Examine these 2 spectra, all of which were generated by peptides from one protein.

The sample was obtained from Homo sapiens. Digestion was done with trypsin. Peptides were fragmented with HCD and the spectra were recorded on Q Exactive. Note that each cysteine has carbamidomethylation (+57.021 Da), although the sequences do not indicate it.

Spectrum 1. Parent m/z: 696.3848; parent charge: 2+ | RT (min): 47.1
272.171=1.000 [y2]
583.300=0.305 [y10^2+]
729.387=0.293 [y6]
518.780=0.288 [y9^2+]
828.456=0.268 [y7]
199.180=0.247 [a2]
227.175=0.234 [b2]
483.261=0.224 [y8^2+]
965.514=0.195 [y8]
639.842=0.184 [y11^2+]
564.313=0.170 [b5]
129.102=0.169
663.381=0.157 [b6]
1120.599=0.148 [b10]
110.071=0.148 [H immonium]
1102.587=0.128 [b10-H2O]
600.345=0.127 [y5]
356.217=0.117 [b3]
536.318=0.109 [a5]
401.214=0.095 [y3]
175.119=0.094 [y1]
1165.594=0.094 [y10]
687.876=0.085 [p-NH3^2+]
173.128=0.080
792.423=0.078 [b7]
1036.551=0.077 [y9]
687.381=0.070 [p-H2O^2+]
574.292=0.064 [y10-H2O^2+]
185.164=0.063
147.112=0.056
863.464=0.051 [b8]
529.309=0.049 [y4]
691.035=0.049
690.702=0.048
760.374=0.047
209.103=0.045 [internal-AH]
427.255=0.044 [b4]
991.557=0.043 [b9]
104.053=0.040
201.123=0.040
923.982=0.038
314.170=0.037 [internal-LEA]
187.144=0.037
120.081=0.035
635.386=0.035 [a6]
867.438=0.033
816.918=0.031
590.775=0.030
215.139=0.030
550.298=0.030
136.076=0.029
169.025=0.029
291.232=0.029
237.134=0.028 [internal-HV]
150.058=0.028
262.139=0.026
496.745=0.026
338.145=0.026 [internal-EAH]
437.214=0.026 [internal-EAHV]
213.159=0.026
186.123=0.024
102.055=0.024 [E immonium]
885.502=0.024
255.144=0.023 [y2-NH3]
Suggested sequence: ILEAHVEAKEPR
Confidence in the match: almost certain
Could also be: -

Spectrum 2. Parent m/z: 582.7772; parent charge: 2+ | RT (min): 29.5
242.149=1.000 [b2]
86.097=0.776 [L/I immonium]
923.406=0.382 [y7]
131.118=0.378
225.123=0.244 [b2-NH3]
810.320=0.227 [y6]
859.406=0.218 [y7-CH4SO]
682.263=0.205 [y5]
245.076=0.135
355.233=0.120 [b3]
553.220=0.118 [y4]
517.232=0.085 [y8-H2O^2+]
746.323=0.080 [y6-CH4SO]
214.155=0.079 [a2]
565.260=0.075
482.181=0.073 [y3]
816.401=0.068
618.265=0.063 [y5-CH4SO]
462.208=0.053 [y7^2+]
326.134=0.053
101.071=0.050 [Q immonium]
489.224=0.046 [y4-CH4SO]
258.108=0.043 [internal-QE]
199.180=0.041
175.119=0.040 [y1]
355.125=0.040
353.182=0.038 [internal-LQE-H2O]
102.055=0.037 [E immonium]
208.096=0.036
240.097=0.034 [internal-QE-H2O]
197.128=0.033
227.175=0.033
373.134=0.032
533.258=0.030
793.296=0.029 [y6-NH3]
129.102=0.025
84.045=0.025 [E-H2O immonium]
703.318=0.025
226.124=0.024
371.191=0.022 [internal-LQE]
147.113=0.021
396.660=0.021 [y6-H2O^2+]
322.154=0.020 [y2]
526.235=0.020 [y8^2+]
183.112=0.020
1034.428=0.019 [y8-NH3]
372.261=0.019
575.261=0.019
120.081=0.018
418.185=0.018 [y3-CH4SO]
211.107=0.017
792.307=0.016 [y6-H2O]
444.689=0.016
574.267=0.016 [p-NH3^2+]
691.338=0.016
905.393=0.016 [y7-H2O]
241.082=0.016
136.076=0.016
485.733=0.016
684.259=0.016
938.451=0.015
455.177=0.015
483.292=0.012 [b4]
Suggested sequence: LQLQEACM[Oxidation]R
Confidence in the match: almost certain
Could also be: -

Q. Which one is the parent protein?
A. Tripartite motif-containing protein 72 (TRIM72, Q6ZMU5).

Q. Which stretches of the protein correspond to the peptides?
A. LQLQEACMR (138-146), ILEAHVEAKEPR (390-401).

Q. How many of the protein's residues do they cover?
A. Together they cover 21 out of 477 residues (4%).